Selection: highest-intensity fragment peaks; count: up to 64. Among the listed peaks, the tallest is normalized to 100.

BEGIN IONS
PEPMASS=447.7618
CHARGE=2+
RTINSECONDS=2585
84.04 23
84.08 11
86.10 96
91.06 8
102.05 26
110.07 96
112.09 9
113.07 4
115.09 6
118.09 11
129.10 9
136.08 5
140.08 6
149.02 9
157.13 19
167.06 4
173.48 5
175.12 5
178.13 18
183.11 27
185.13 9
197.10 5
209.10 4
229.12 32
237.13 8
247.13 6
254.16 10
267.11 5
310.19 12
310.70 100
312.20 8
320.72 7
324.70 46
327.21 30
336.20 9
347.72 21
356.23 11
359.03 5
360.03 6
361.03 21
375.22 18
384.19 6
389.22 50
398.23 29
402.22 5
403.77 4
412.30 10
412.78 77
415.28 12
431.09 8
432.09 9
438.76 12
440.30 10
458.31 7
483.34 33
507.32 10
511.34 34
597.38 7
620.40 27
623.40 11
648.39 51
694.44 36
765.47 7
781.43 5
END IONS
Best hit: LGRLAHEV
ID confidence: confident
Other candidates: n/a
Modified residues: none
Molecular formula: C39H67N13O11
Calculated mass: 893.5083 Da
Error: +0.8 ppm
Explained intensity: 54%
Bond coverage: 6 of 7
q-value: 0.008
Organism: Homo sapiens
Residues the ladder does not order: G2-R3
Fragment annotation: 86.10 [L/I immonium] | 110.07 [H immonium] | 648.39 [b6] | 389.22 [b7 2+] | 324.70 [b6 2+] | 511.34 [b5] | 483.34 [a5] | 229.12 [y2-H2O] | 327.21 [b3] | 620.40 [a6] | 102.05 [E immonium] | 84.04 [E-H2O immonium] | 157.13 [int LA-CO] | 438.76 [prec-H2O 2+] | 310.19 [b3-NH3] | 118.09 [y1] | 440.30 [b4] | 412.30 [a4] | 185.13 [int LA] | 112.09 [R-NH3 immonium] | 247.13 [y2] | 384.19 [y3] | 781.43 [y7] | 267.11 [int HE] | 209.10 [int AH]

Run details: Organism of origin: Homo sapiens. Sample conditions: run type: fraction series; strain: SK-N-MC expressing HLA-A*02:01; material: cells; health: Ewing sarcoma; treatment: interferon gamma; dose: 100 IU/mL; time: 24 h; extract: HLA class I peptides (bb7.2 immunoprecipitation); fraction: 7. The peptides were measured without protease digestion. Run on Orbitrap Fusion, fragmented with HCD.